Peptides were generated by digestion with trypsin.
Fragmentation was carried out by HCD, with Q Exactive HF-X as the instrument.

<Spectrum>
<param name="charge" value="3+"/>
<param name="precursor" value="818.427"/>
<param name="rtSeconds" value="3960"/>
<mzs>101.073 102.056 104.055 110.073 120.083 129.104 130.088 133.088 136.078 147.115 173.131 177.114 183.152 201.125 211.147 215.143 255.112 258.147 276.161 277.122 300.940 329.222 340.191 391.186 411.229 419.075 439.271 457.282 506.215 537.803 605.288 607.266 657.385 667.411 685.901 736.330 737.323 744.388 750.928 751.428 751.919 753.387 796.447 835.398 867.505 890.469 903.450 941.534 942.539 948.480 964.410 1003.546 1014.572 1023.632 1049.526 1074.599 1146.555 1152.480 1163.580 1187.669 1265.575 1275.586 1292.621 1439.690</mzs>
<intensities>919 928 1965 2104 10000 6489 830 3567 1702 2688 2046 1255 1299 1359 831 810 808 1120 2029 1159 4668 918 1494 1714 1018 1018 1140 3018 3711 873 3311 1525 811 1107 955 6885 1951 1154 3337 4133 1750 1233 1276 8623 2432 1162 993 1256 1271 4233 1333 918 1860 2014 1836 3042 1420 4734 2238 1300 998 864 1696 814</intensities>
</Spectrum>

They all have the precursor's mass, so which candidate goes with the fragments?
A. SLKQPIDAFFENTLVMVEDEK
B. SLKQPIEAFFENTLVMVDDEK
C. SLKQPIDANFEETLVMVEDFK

B, sequence SLKQPIEAFFENTLVMVDDEK.

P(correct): 0.99
Peak identities: 147.115 is y1; 276.161 is y2; 391.186 is y3; 506.215 is y4; 605.288 is y5; 736.330 is y6; 835.398 is y7; 948.480 is y8; 1049.526 is y9; 1163.580 is y10; 1292.621 is y11; 1439.690 is y12; 201.125 is b2; 329.222 is b3; 457.282 is b4; 667.411 is b6; 867.505 is b8; 1014.572 is b9; 753.387 is b13^2; 129.104 is y1-18; 130.088 is y1-17; 258.147 is y2-18; 1146.555 is y10-17; 1275.586 is y11-17; 439.271 is b4-18; 744.388 is b13-18^2; 173.131 is a2; 183.152 is int(PI-28); 211.147 is int(PI); 215.143 is int(TL); 277.122 is int(FE); 340.191 is int(PIE); 411.229 is int(PIEA); 101.073 is imm Q; 102.056 is imm E; 104.055 is imm M; 120.083 is imm F
Another precursor seems to contribute: YKELQDIIAILGMDEISDEEK, 3+, precursor 818.09. Ions: 607.266 is y5; 890.469 is b7; 1074.599 is b9; 1152.480 is y10; 1265.575 is y11